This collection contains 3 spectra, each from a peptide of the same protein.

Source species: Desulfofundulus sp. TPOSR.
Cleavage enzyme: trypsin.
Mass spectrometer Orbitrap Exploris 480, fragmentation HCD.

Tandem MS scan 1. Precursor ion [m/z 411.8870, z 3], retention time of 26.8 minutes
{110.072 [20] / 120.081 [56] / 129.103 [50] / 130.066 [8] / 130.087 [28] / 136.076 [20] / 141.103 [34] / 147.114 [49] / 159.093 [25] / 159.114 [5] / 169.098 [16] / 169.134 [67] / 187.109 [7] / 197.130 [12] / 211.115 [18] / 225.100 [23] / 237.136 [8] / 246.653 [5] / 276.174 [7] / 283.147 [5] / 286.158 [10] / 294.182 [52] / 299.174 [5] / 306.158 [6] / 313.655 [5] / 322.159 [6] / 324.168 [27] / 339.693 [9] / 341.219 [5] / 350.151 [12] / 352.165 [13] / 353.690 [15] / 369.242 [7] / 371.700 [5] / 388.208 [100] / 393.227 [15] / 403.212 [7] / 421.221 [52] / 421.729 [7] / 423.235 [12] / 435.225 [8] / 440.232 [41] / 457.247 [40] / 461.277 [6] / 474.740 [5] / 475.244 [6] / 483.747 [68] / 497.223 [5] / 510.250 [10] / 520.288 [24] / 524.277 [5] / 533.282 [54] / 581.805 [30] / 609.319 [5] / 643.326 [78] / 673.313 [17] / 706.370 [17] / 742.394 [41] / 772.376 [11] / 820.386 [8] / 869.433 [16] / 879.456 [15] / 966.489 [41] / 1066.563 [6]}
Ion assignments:
- 147.114: y_1 +K
- 294.182: y_2 +F
- 457.247: y_3 +Y
- 643.326: y_4 +W
- 742.394: y_5 +V
- 371.700: y_5^2+
- 879.456: y_6 +H
- 440.232: y_6^2+
- 966.489: y_7 +S
- 483.747: y_7^2+
- 533.282: y_8^2+ +V
- 581.805: y_9^2+ +P
- 388.208: y_9^3+
- 169.098: b_2 +AP
- 129.103: y_1-H2O
- 130.087: y_1-NH3
- 276.174: y_2-H2O
- 313.655: y_4-NH3^2+
- 474.740: y_7-H2O^2+
- 524.277: y_8-H2O^2+
- 141.103: a_2
- 159.114: int VS-CO
- 169.134: int PV-CO
- 187.109: int VS
- 197.130: int PV
- 225.100: int SH
- 237.136: int HV
- 286.158: int VW
- 306.158: int VSH-H2O
- 322.159: int WY-CO
- 324.168: int VSH
- 350.151: int WY
- 421.221: int PVSH
- 423.235: int VSHV
- 497.223: int WYF
- 510.250: int SHVW
- 520.288: int PVSHV
- 706.370: int PVSHVW
- 110.072: Imm-H
- 120.081: Imm-F
- 136.076: Imm-Y
- 159.093: Imm-W
- 475.244: y_7-H2O^2+ M+1
Call: APVSHVWYFK
Confidence in the match: 99%

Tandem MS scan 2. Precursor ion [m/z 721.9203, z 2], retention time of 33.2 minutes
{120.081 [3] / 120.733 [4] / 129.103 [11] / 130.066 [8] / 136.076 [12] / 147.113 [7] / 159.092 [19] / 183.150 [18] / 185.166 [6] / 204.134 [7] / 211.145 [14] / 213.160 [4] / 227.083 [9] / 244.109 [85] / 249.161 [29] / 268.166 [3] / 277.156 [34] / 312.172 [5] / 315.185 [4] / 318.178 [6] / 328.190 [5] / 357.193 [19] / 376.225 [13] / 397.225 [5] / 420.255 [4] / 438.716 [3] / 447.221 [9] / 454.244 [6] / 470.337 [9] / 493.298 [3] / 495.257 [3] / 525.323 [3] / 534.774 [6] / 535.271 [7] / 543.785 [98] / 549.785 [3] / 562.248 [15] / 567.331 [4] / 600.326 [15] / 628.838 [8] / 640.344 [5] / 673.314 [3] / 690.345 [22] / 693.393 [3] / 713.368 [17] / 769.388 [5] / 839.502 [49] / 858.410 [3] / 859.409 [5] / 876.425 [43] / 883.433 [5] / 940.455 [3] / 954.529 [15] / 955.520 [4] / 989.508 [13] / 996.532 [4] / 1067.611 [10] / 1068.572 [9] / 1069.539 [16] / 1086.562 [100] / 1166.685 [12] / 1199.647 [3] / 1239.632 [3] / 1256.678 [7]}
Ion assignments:
- 147.113: y_1 +K
- 470.337: y_4 +PLI
- 839.502: y_8
- 420.255: y_8^2+
- 954.529: y_9 +D
- 1067.611: y_10 +I
- 1166.685: y_11 +V
- 277.156: b_2 +YI
- 376.225: b_3 +V
- 129.103: y_1-H2O
- 249.161: a_2
- 328.190: int VID
- 136.076: Imm-Y
Call: YIVIDPGNTPLIK
Confidence in the match: 99%

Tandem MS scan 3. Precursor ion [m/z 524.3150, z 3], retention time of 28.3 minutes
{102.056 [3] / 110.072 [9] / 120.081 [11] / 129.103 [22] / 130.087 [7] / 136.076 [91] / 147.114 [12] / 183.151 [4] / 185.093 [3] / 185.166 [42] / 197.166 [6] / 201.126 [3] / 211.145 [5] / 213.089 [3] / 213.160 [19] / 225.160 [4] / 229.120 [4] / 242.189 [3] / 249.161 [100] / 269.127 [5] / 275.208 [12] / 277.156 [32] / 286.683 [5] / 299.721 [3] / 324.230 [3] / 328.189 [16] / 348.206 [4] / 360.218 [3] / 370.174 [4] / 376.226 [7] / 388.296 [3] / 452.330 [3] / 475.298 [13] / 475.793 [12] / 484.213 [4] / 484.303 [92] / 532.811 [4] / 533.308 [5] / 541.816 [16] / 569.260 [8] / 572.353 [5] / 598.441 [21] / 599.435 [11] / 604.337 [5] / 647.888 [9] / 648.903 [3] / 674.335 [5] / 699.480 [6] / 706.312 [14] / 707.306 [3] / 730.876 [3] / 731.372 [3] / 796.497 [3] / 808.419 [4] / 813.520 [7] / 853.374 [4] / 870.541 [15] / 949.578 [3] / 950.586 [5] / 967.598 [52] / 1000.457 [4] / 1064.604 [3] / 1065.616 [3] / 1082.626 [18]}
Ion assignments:
- 147.114: y_1 +K
- 275.208: y_2 +K
- 388.296: y_3 +I
- 598.441: y_5 +PL
- 299.721: y_5^2+
- 699.480: y_6 +T
- 813.520: y_7 +N
- 870.541: y_8 +G
- 967.598: y_9 +P
- 484.303: y_9^2+
- 1082.626: y_10 +D
- 541.816: y_10^2+
- 647.888: y_12^2+ +VI
- 277.156: b_2 +YI
- 376.226: b_3 +V
- 604.337: b_5 +ID
- 129.103: y_1-H2O
- 130.087: y_1-NH3
- 796.497: y_7-NH3
- 949.578: y_9-H2O
- 475.298: y_9-H2O^2+
- 475.793: y_9-NH3^2+
- 1064.604: y_10-H2O
- 532.811: y_10-H2O^2+
- 533.308: y_10-NH3^2+
- 249.161: a_2
- 183.151: int PL-CO
- 185.093: int DP-CO
- 185.166: int IV-CO
- 201.126: int ID-CO
- 211.145: int PL
- 213.089: int DP
- 213.160: int IV
- 229.120: int ID
- 242.189: int IK
- 269.127: int PGN
- 324.230: int PLI
- 328.189: int VID
- 370.174: int PGNT
- 136.076: Imm-Y
- 1065.616: y_10-H2O M+1
Call: YIVIDPGNTPLIKK
Confidence in the match: 99%

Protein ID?
DNA-directed RNA polymerase subunit beta' (rpoC, A0A1M6LZ86, Desulfofundulus thermosubterraneus).

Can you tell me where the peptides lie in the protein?
APVSHVWYFK (99-108), YIVIDPGNTPLIK (134-146), YIVIDPGNTPLIKK (134-147).

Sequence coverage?
Covered residues: 24/1169 (2%).